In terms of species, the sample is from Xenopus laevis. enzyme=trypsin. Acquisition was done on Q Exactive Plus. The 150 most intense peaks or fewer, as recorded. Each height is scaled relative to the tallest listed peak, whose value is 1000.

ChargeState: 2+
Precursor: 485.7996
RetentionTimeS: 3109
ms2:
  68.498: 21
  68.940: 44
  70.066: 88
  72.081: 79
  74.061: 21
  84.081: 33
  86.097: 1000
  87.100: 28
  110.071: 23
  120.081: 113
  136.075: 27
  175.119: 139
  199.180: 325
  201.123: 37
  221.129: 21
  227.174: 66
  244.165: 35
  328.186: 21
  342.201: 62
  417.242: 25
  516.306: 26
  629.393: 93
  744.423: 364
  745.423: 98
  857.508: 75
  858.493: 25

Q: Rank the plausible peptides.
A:
  IIDLVLER (prob. 0.99)

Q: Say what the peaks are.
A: 72.081 = immonium V, 86.097 = immonium L/I, 87.100 = immonium L/I iso1, 175.119 = y1, 199.180 = a2, 227.174 = b2, 328.186 = internal DLV, 342.201 = b3, 417.242 = y3, 516.306 = y4, 629.393 = y5, 744.423 = y6, 745.423 = y6 iso1, 857.508 = y7

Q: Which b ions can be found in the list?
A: b2 and b3.